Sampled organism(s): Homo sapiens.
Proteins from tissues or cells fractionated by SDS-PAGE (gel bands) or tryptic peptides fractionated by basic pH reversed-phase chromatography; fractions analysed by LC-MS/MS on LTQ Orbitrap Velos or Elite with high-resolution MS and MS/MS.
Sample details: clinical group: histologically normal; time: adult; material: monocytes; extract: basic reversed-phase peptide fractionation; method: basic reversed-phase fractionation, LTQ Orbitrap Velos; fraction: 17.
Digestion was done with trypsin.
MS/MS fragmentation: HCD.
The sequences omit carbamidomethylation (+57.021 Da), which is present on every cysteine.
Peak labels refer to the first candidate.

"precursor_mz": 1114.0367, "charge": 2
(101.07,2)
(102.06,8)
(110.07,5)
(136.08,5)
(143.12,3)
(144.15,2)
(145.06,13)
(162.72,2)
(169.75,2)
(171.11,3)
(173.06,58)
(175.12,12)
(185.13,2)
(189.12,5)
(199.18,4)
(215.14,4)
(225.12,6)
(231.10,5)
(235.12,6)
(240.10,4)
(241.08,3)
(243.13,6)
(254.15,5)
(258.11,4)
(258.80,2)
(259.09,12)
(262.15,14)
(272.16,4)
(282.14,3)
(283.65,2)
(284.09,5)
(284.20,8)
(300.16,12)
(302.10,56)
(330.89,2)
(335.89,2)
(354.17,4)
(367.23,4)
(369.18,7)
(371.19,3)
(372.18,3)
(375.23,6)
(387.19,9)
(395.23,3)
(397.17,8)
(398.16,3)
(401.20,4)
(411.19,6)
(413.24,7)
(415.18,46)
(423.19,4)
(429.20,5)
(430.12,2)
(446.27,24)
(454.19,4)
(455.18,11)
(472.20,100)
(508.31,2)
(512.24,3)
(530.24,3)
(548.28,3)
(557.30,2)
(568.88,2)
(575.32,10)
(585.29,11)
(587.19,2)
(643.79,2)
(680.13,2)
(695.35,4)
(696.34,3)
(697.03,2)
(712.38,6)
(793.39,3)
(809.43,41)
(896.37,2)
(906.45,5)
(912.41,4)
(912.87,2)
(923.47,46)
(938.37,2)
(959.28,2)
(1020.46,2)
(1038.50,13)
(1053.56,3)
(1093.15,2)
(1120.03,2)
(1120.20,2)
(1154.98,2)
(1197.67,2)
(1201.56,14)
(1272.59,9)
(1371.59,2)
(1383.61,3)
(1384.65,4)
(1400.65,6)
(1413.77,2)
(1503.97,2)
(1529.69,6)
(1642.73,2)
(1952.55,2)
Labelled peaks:
* 175.12 = y1+ +R
* 262.15 = y2+ +S
* 375.23 = y3+ +L
* 446.27 = y4+ +A
* 575.32 = y5+ +E
* 712.38 = y6+ +H
* 809.43 = y7+ +P
* 923.47 = y8+ +N
* 1038.50 = y9+ +D
* 1201.56 = y10+ +Y
* 1272.59 = y11+ +A
* 1400.65 = y12+ +Q
* 1529.69 = y13+ +E
* 173.06 = b1+ +(+43.01)-E
* 302.10 = b2+ +E
* 415.18 = b3+ +L
* 472.20 = b4+ +G
* 585.29 = b5+ +L
* 557.30 = y5-H2O+
* 695.35 = y6-NH3+
* 906.45 = y8-NH3+
* 284.09 = b2-H2O+
* 397.17 = b3-H2O+
* 454.19 = b4-H2O+
* 145.06 = a1+
* 387.19 = a3+
* 143.12 = internal LG-CO
* 171.11 = internal LG
* 185.13 = internal AL
* 215.14 = internal EL-CO
* 225.12 = internal EL-H2O
* 235.12 = internal PH
* 240.10 = internal EQ-H2O
* 243.13 = internal EL
* 254.15 = internal ALS-H2O
* 258.11 = internal EQ
* 272.16 = internal ALS
* 282.14 = internal ELG-H2O
* 284.20 = internal LGL
* 300.16 = internal ELG
* 371.19 = internal IEQ
* 401.20 = internal EALS
* 413.24 = internal ELGL
* 548.28 = internal PHEAL
* 101.07 = imm Q
* 102.06 = imm E
* 110.07 = imm H
* 136.08 = imm Y
Candidate peptides:
- (+43.01)-EELGLIEQAYDNPHEALSR: firm, 99%
Formula: C95H147N27O35
Calculated mass: 2226.0553 Da
Explained intensity: 80%
Protein match: Pre-mRNA-processing-splicing factor 8 (PRPF8, Q6P2Q9)
Position in protein: 862-880
Precursor neutral mass: 2226.059 Da